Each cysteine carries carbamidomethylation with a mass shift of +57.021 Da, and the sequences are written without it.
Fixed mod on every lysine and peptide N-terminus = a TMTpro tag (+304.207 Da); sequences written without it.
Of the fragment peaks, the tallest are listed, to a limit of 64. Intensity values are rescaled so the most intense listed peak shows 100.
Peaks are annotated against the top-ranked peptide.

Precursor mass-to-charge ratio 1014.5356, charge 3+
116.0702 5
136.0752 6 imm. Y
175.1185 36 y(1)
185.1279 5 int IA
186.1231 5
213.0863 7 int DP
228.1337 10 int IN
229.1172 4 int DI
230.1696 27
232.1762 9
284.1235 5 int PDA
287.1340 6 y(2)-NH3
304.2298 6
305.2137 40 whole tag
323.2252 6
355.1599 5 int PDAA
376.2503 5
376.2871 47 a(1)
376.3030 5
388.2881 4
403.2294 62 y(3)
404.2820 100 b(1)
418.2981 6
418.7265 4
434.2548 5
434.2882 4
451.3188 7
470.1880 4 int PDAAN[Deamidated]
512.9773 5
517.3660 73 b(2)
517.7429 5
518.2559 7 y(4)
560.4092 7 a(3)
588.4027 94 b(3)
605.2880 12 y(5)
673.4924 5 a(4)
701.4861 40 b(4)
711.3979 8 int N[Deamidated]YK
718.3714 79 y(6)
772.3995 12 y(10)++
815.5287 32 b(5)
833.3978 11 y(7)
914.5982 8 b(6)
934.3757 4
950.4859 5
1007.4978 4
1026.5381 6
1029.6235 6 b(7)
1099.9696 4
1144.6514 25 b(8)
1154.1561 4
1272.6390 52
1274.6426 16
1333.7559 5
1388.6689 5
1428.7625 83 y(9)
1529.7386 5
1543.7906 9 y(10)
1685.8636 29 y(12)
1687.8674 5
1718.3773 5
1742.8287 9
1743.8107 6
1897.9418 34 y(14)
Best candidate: VIAINVDDPDAAN[Deamidated]YKDISDVER, probability 99%
Molecular formula: C120[13C]14H215N29[15N]4O46
Calculated monoisotopic mass: 3040.5850 Da
Error: -0.0 ppm
Share of listed intensity explained: 79%
Protein match: Inorganic pyrophosphatase (Ppa1, Q9D819)
Residues: 156-177
Measured neutral mass: 3040.585 Da

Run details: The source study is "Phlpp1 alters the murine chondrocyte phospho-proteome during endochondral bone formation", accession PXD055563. Species of origin: Mus musculus. Enzyme: trypsin. Analysis was carried out on Orbitrap Fusion Lumos.